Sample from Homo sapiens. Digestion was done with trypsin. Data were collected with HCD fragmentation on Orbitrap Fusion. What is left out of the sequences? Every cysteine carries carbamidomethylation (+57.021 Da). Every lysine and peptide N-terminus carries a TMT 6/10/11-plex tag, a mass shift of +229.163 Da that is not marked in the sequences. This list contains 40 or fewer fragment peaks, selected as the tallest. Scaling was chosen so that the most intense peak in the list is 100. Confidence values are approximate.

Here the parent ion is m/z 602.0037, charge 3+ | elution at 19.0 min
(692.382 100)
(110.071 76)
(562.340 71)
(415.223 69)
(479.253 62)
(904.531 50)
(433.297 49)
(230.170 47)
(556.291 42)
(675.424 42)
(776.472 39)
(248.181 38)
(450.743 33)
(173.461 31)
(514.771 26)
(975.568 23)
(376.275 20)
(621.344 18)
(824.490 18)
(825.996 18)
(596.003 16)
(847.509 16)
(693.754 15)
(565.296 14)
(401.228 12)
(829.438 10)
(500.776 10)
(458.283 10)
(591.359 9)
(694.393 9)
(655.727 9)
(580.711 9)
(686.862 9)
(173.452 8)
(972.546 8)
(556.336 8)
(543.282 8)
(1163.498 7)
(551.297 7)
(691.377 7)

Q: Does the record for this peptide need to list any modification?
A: No, none.

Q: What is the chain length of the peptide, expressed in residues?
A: Residue count: 13.

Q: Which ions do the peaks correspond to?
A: y1 (376.275) | y2 (433.297) | y3 (562.340) | y4 (675.424) | y5 (776.472) | y6 (847.509) | y7 (904.531) | y8 (975.568) | b2 (458.283) | b3 (621.344) | b4 (692.382) | b5 (829.438) | b5²⁺ (415.223) | b6²⁺ (450.743) | b7²⁺ (479.253) | b8²⁺ (514.771) | b9²⁺ (565.296) | b9-H2O²⁺ (556.291) | parent-H2O³⁺ (596.003) | imm(H) (110.071) | whole tag (230.170)

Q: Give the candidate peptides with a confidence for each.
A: EVYAHAGATLEGK 99%

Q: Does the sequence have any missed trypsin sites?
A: No, none.

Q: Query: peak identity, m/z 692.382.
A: The peak at m/z 692.382 is the ion b4, which here means the first 4 residues (EVYA), charge 1+.

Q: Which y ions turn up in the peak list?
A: y1, y2, y3, y4, y5, y6, y7 and y8.